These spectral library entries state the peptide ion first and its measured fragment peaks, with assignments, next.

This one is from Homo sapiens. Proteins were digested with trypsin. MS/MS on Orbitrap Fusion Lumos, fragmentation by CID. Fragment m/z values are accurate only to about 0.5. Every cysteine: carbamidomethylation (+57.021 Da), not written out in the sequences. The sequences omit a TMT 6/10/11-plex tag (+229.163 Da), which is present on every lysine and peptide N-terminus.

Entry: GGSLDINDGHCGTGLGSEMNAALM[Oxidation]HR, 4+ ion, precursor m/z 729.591
mass=322.19; RelativeIntensity=9; ann=y5++,
mass=376.28; RelativeIntensity=10,
mass=459.23; RelativeIntensity=9; ann=y3+,
mass=480.36; RelativeIntensity=10; ann=y8++,
mass=482.30; RelativeIntensity=41,
mass=483.29; RelativeIntensity=20,
mass=504.30; RelativeIntensity=12,
mass=508.22; RelativeIntensity=9,
mass=572.30; RelativeIntensity=24; ann=y4+,
mass=575.29; RelativeIntensity=11,
mass=579.35; RelativeIntensity=8; ann=y10-H2O++,
mass=580.50; RelativeIntensity=9,
mass=639.17; RelativeIntensity=17,
mass=641.42; RelativeIntensity=10,
mass=643.32; RelativeIntensity=30; ann=y5+,
mass=644.32; RelativeIntensity=16; ann=y5+ 13C,
mass=647.31; RelativeIntensity=13,
mass=659.36; RelativeIntensity=32; ann=b5+,
mass=660.36; RelativeIntensity=10; ann=b5+ 13C,
mass=671.47; RelativeIntensity=12,
mass=678.46; RelativeIntensity=11; ann=b11++,
mass=691.42; RelativeIntensity=9,
mass=693.86; RelativeIntensity=13,
mass=697.93; RelativeIntensity=21,
mass=699.29; RelativeIntensity=8,
mass=705.25; RelativeIntensity=10,
mass=706.10; RelativeIntensity=23,
mass=708.10; RelativeIntensity=16,
mass=709.54; RelativeIntensity=41,
mass=712.26; RelativeIntensity=9,
mass=713.15; RelativeIntensity=10,
mass=713.97; RelativeIntensity=100,
mass=715.46; RelativeIntensity=14,
mass=716.55; RelativeIntensity=19,
mass=717.95; RelativeIntensity=12,
mass=718.78; RelativeIntensity=15,
mass=720.97; RelativeIntensity=32,
mass=747.36; RelativeIntensity=17,
mass=750.52; RelativeIntensity=16,
mass=752.97; RelativeIntensity=38,
mass=757.42; RelativeIntensity=9; ann=b13++,
mass=758.57; RelativeIntensity=83,
mass=777.38; RelativeIntensity=10,
mass=786.03; RelativeIntensity=28; ann=b14++,
mass=807.05; RelativeIntensity=28,
mass=828.40; RelativeIntensity=34; ann=y7+,
mass=829.39; RelativeIntensity=16; ann=y7+ 13C,
mass=842.62; RelativeIntensity=61; ann=b15++,
mass=861.02; RelativeIntensity=17; ann=y16++,
mass=871.07; RelativeIntensity=30; ann=b16++,
mass=905.86; RelativeIntensity=16,
mass=914.78; RelativeIntensity=33; ann=b17++ or b25+++,
mass=915.68; RelativeIntensity=8,
mass=959.35; RelativeIntensity=11; ann=y8+,
mass=970.49; RelativeIntensity=13,
mass=976.47; RelativeIntensity=23,
mass=977.46; RelativeIntensity=51,
mass=978.86; RelativeIntensity=25; ann=b18++,
mass=979.52; RelativeIntensity=61,
mass=1001.47; RelativeIntensity=14; ann=b8+,
mass=1015.65; RelativeIntensity=12; ann=y19++,
mass=1044.78; RelativeIntensity=19; ann=b19++,
mass=1101.79; RelativeIntensity=12; ann=b20++,
mass=1137.38; RelativeIntensity=14
Match probability: 0.99

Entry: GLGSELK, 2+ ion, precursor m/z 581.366
mass=230.16; RelativeIntensity=40,
mass=231.21; RelativeIntensity=5,
mass=259.12; RelativeIntensity=4; ann=a1+,
mass=287.14; RelativeIntensity=19; ann=b1+,
mass=315.24; RelativeIntensity=7,
mass=316.25; RelativeIntensity=3,
mass=343.22; RelativeIntensity=15,
mass=344.23; RelativeIntensity=5,
mass=372.23; RelativeIntensity=17; ann=a2+,
mass=376.27; RelativeIntensity=40; ann=y1+,
mass=377.34; RelativeIntensity=4; ann=y1+ 13C,
mass=400.25; RelativeIntensity=25; ann=b2+,
mass=457.22; RelativeIntensity=21; ann=b3+,
mass=458.20; RelativeIntensity=12,
mass=489.33; RelativeIntensity=59; ann=y2+,
mass=502.49; RelativeIntensity=13,
mass=503.67; RelativeIntensity=6,
mass=504.30; RelativeIntensity=7,
mass=516.38; RelativeIntensity=5; ann=a4+,
mass=524.54; RelativeIntensity=4,
mass=542.50; RelativeIntensity=4,
mass=543.35; RelativeIntensity=3,
mass=544.24; RelativeIntensity=11; ann=b4+,
mass=545.00; RelativeIntensity=4,
mass=549.34; RelativeIntensity=4,
mass=558.52; RelativeIntensity=6,
mass=559.30; RelativeIntensity=4,
mass=560.11; RelativeIntensity=4,
mass=563.50; RelativeIntensity=5,
mass=566.44; RelativeIntensity=9,
mass=568.49; RelativeIntensity=5,
mass=569.63; RelativeIntensity=5,
mass=570.38; RelativeIntensity=8,
mass=571.35; RelativeIntensity=6,
mass=572.51; RelativeIntensity=70; ann=p-H2O++,
mass=591.34; RelativeIntensity=12,
mass=592.35; RelativeIntensity=10,
mass=618.41; RelativeIntensity=12; ann=y3+,
mass=645.34; RelativeIntensity=10; ann=a5+,
mass=657.33; RelativeIntensity=3,
mass=658.39; RelativeIntensity=5,
mass=673.40; RelativeIntensity=56; ann=b5+,
mass=704.43; RelativeIntensity=11,
mass=705.45; RelativeIntensity=24; ann=y4+,
mass=758.45; RelativeIntensity=5; ann=a6+,
mass=762.42; RelativeIntensity=59; ann=y5+,
mass=786.41; RelativeIntensity=29; ann=b6+,
mass=802.43; RelativeIntensity=4,
mass=803.44; RelativeIntensity=4,
mass=804.42; RelativeIntensity=15,
mass=818.48; RelativeIntensity=15,
mass=819.45; RelativeIntensity=35,
mass=875.54; RelativeIntensity=19; ann=y6+,
mass=932.57; RelativeIntensity=46,
mass=985.65; RelativeIntensity=4,
mass=986.58; RelativeIntensity=10,
mass=987.57; RelativeIntensity=6,
mass=989.54; RelativeIntensity=11,
mass=1003.57; RelativeIntensity=94,
mass=1004.60; RelativeIntensity=100,
mass=1005.59; RelativeIntensity=37,
mass=1006.56; RelativeIntensity=63,
mass=1007.56; RelativeIntensity=68,
mass=1008.60; RelativeIntensity=3
Match probability: 0.99

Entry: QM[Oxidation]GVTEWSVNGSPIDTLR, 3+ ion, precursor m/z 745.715
mass=376.24; RelativeIntensity=7,
mass=389.30; RelativeIntensity=6; ann=y3+,
mass=446.45; RelativeIntensity=11,
mass=487.40; RelativeIntensity=7,
mass=504.21; RelativeIntensity=12; ann=y4+,
mass=515.22; RelativeIntensity=8,
mass=515.89; RelativeIntensity=7,
mass=527.51; RelativeIntensity=6,
mass=536.54; RelativeIntensity=9; ann=y10++,
mass=539.46; RelativeIntensity=26,
mass=573.95; RelativeIntensity=18,
mass=580.14; RelativeIntensity=7,
mass=583.00; RelativeIntensity=28,
mass=623.60; RelativeIntensity=100; ann=b9-H2O++,
mass=661.30; RelativeIntensity=12; ann=b4+,
mass=664.09; RelativeIntensity=8,
mass=664.89; RelativeIntensity=8,
mass=672.75; RelativeIntensity=7; ann=y12++,
mass=680.10; RelativeIntensity=7,
mass=689.58; RelativeIntensity=10; ann=b10++,
mass=713.10; RelativeIntensity=6,
mass=714.40; RelativeIntensity=71; ann=y6+,
mass=715.48; RelativeIntensity=35; ann=y6+ 13C,
mass=716.27; RelativeIntensity=7,
mass=718.12; RelativeIntensity=53; ann=b11++,
mass=719.11; RelativeIntensity=16,
mass=720.61; RelativeIntensity=7,
mass=725.01; RelativeIntensity=13,
mass=728.11; RelativeIntensity=20,
mass=729.02; RelativeIntensity=9,
mass=729.85; RelativeIntensity=15,
mass=730.50; RelativeIntensity=8,
mass=731.30; RelativeIntensity=12,
mass=734.21; RelativeIntensity=58,
mass=735.46; RelativeIntensity=11,
mass=737.06; RelativeIntensity=10,
mass=738.18; RelativeIntensity=8,
mass=752.87; RelativeIntensity=16,
mass=761.61; RelativeIntensity=15; ann=b12++,
mass=762.27; RelativeIntensity=14; ann=b5+,
mass=782.67; RelativeIntensity=6,
mass=801.46; RelativeIntensity=24; ann=y7+,
mass=802.37; RelativeIntensity=13; ann=y7+ 13C,
mass=816.03; RelativeIntensity=7,
mass=858.40; RelativeIntensity=38; ann=y8+,
mass=859.44; RelativeIntensity=18; ann=y8+ 13C,
mass=866.66; RelativeIntensity=6,
mass=891.40; RelativeIntensity=27; ann=b6+,
mass=892.42; RelativeIntensity=17; ann=b6+ 13C,
mass=954.48; RelativeIntensity=8; ann=y9-H2O+,
mass=955.52; RelativeIntensity=16,
mass=956.60; RelativeIntensity=9,
mass=972.55; RelativeIntensity=36; ann=y9+,
mass=973.51; RelativeIntensity=24; ann=y9+ 13C,
mass=974.70; RelativeIntensity=11,
mass=975.62; RelativeIntensity=7,
mass=1013.76; RelativeIntensity=8,
mass=1022.71; RelativeIntensity=8,
mass=1031.37; RelativeIntensity=8,
mass=1054.48; RelativeIntensity=6; ann=y10-NH3+,
mass=1077.45; RelativeIntensity=18; ann=b7+,
mass=1078.47; RelativeIntensity=15; ann=b7+ 13C,
mass=1146.47; RelativeIntensity=7; ann=b8-H2O+,
mass=1147.46; RelativeIntensity=9; ann=b8-NH3+
Match probability: 0.99

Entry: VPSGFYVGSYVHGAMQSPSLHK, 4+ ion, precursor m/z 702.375
mass=230.14; RelativeIntensity=14,
mass=257.19; RelativeIntensity=15; ann=y2++ or b3++,
mass=329.20; RelativeIntensity=20; ann=b1+,
mass=376.27; RelativeIntensity=47; ann=y1+,
mass=405.96; RelativeIntensity=31; ann=y5++,
mass=440.87; RelativeIntensity=18,
mass=449.37; RelativeIntensity=10; ann=y6++,
mass=473.26; RelativeIntensity=16,
mass=474.75; RelativeIntensity=51; ann=y11+++,
mass=490.41; RelativeIntensity=26,
mass=508.01; RelativeIntensity=13,
mass=513.32; RelativeIntensity=58; ann=y2+ or b3+,
mass=514.29; RelativeIntensity=16,
mass=518.98; RelativeIntensity=24; ann=b8++,
mass=553.46; RelativeIntensity=20,
mass=562.34; RelativeIntensity=16; ann=b9++ or y13+++,
mass=570.32; RelativeIntensity=10; ann=b4+,
mass=591.38; RelativeIntensity=16,
mass=610.30; RelativeIntensity=23; ann=y15+++,
mass=614.45; RelativeIntensity=19; ann=y9++,
mass=634.04; RelativeIntensity=13,
mass=635.03; RelativeIntensity=20,
mass=642.78; RelativeIntensity=58,
mass=643.42; RelativeIntensity=100,
mass=693.67; RelativeIntensity=26; ann=b11++,
mass=711.37; RelativeIntensity=29; ann=y11++,
mass=712.03; RelativeIntensity=41,
mass=713.41; RelativeIntensity=11; ann=y4+,
mass=717.41; RelativeIntensity=40; ann=b5+,
mass=718.42; RelativeIntensity=18; ann=b5+ 13C,
mass=761.10; RelativeIntensity=44; ann=y12++,
mass=762.07; RelativeIntensity=56; ann=b12++,
mass=762.86; RelativeIntensity=11,
mass=790.64; RelativeIntensity=18; ann=b13++,
mass=810.46; RelativeIntensity=26; ann=y5+,
mass=811.43; RelativeIntensity=41; ann=b21+++,
mass=817.30; RelativeIntensity=24,
mass=825.74; RelativeIntensity=15,
mass=826.47; RelativeIntensity=14,
mass=827.16; RelativeIntensity=72; ann=y21+++,
mass=842.91; RelativeIntensity=13; ann=y13++,
mass=880.42; RelativeIntensity=50; ann=b6+,
mass=881.41; RelativeIntensity=24; ann=b6+ 13C,
mass=884.58; RelativeIntensity=10,
mass=886.45; RelativeIntensity=13; ann=y14++,
mass=891.80; RelativeIntensity=13,
mass=897.49; RelativeIntensity=14; ann=y6+,
mass=905.72; RelativeIntensity=16,
mass=914.72; RelativeIntensity=65; ann=y15++,
mass=915.42; RelativeIntensity=15,
mass=955.73; RelativeIntensity=26; ann=b16++ or y16-NH3++,
mass=956.40; RelativeIntensity=13,
mass=964.35; RelativeIntensity=23; ann=y16++,
mass=979.51; RelativeIntensity=13; ann=b7+,
mass=980.48; RelativeIntensity=12,
mass=990.67; RelativeIntensity=21,
mass=999.26; RelativeIntensity=37; ann=b17++,
mass=1082.33; RelativeIntensity=18,
mass=1091.58; RelativeIntensity=20,
mass=1105.56; RelativeIntensity=19; ann=b9-H2O+,
mass=1106.60; RelativeIntensity=14; ann=b9-H2O+ 13C,
mass=1147.90; RelativeIntensity=19; ann=y19++ or b20++,
mass=1385.66; RelativeIntensity=14; ann=b11+,
mass=1386.65; RelativeIntensity=15
Match probability: 0.99

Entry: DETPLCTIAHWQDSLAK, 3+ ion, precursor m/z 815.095
mass=355.09; RelativeIntensity=24,
mass=376.22; RelativeIntensity=25; ann=y1+,
mass=447.32; RelativeIntensity=36; ann=y2+,
mass=469.16; RelativeIntensity=14,
mass=473.30; RelativeIntensity=12,
mass=474.19; RelativeIntensity=13; ann=b2+,
mass=478.34; RelativeIntensity=13,
mass=560.44; RelativeIntensity=19; ann=y3+,
mass=571.36; RelativeIntensity=13; ann=b8-H2O++,
mass=575.34; RelativeIntensity=21; ann=b3+,
mass=607.37; RelativeIntensity=51; ann=y8++,
mass=615.82; RelativeIntensity=10; ann=b9++,
mass=642.83; RelativeIntensity=25; ann=y9++,
mass=647.44; RelativeIntensity=72; ann=y4+,
mass=670.32; RelativeIntensity=22,
mass=684.41; RelativeIntensity=79; ann=b10++,
mass=755.28; RelativeIntensity=8,
mass=762.48; RelativeIntensity=57; ann=y5+,
mass=763.42; RelativeIntensity=30; ann=y5+ 13C,
mass=776.55; RelativeIntensity=9,
mass=777.42; RelativeIntensity=47; ann=b11++,
mass=778.72; RelativeIntensity=8,
mass=783.05; RelativeIntensity=20,
mass=785.19; RelativeIntensity=22,
mass=786.11; RelativeIntensity=12,
mass=788.12; RelativeIntensity=12,
mass=793.61; RelativeIntensity=9,
mass=797.23; RelativeIntensity=15,
mass=800.22; RelativeIntensity=27,
mass=803.05; RelativeIntensity=13,
mass=806.10; RelativeIntensity=9,
mass=841.40; RelativeIntensity=34; ann=b12++,
mass=873.47; RelativeIntensity=24; ann=y6-NH3+,
mass=890.49; RelativeIntensity=82; ann=y6+,
mass=898.95; RelativeIntensity=95; ann=b13++,
mass=901.31; RelativeIntensity=8,
mass=933.52; RelativeIntensity=12; ann=b14-H2O++,
mass=935.07; RelativeIntensity=13; ann=y14++,
mass=942.37; RelativeIntensity=13; ann=b14++,
mass=945.48; RelativeIntensity=12; ann=b6+,
mass=955.24; RelativeIntensity=8,
mass=984.63; RelativeIntensity=8,
mass=985.52; RelativeIntensity=12; ann=y15++,
mass=989.94; RelativeIntensity=24; ann=b15-H2O++,
mass=999.08; RelativeIntensity=22; ann=b15++,
mass=1025.45; RelativeIntensity=9; ann=b16-H2O++,
mass=1028.47; RelativeIntensity=12; ann=b7-H2O+,
mass=1034.50; RelativeIntensity=29; ann=b16++,
mass=1046.47; RelativeIntensity=19; ann=b7+,
mass=1050.01; RelativeIntensity=10; ann=y16++,
mass=1076.59; RelativeIntensity=100; ann=y7+,
mass=1077.60; RelativeIntensity=8; ann=y7+ 13C,
mass=1107.56; RelativeIntensity=9,
mass=1134.64; RelativeIntensity=10,
mass=1141.57; RelativeIntensity=9; ann=b8-H2O+,
mass=1143.31; RelativeIntensity=31,
mass=1144.37; RelativeIntensity=15,
mass=1145.11; RelativeIntensity=10,
mass=1159.55; RelativeIntensity=27; ann=b8+,
mass=1213.66; RelativeIntensity=30; ann=y8+,
mass=1230.60; RelativeIntensity=95; ann=b9+,
mass=1231.60; RelativeIntensity=13; ann=b9+ 13C,
mass=1284.61; RelativeIntensity=17; ann=y9+,
mass=1367.59; RelativeIntensity=9; ann=b10+
Match probability: 0.99